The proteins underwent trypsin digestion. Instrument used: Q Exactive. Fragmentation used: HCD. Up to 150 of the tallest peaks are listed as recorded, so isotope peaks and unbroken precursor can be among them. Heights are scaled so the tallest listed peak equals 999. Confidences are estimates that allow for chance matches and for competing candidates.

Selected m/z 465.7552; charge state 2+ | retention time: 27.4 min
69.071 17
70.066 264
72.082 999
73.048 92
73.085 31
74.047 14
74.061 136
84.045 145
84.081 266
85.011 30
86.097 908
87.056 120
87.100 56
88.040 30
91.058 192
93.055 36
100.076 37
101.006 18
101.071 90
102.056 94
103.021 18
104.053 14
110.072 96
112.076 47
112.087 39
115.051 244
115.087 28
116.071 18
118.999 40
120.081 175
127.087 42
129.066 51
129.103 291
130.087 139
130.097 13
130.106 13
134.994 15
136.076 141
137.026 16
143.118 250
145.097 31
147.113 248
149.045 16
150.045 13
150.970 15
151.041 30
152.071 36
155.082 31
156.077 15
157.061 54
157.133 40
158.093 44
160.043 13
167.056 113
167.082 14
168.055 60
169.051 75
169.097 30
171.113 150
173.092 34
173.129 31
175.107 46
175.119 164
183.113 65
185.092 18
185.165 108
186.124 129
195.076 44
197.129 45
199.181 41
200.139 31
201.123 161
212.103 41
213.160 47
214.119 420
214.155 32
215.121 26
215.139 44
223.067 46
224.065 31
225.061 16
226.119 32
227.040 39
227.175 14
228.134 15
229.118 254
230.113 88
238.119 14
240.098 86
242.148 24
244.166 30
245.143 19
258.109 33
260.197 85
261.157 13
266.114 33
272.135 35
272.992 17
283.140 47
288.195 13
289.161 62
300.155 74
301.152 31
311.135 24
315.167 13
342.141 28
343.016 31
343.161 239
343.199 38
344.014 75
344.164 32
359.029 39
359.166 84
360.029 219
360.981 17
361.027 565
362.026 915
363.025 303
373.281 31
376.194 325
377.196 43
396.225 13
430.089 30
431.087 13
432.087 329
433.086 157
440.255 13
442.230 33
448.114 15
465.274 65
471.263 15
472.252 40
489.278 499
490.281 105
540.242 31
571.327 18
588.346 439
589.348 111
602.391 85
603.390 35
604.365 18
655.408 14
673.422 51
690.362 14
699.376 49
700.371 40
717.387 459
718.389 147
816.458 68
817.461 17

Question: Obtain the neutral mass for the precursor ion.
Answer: The neutral mass is 929.496 Da, from (m/z − 1.00728) × 2.

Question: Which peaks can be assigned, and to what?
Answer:
175.119  y1+
289.161  y2+
376.194  y3+
489.278  y4+
245.143  y4++
588.346  y5+
717.387  y6+
816.458  y7+
115.051  b1+
214.119  b2+
343.161  b3+
442.230  b4+
158.093  y1-NH3+
272.135  y2-NH3+
359.166  y3-NH3+
471.263  y4-H2O+
472.252  y4-NH3+
699.376  y6-H2O+
87.056  a1+
186.124  a2+
315.167  a3+
72.082  immonium V
84.045  immonium E-H2O
86.097  immonium L/I
102.056  immonium E
112.087  immonium R-NH3
73.085  immonium V isotope
87.100  immonium L/I isotope
215.121  b2+ isotope
344.164  b3+ isotope
377.196  y3+ isotope
490.281  y4+ isotope
589.348  y5+ isotope
718.389  y6+ isotope
817.461  y7+ isotope

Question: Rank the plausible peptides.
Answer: (carb)-AVEVISNR [fairly confident, 90%]

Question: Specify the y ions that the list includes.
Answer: y1, y2, y3, y4, y5, y6 and y7.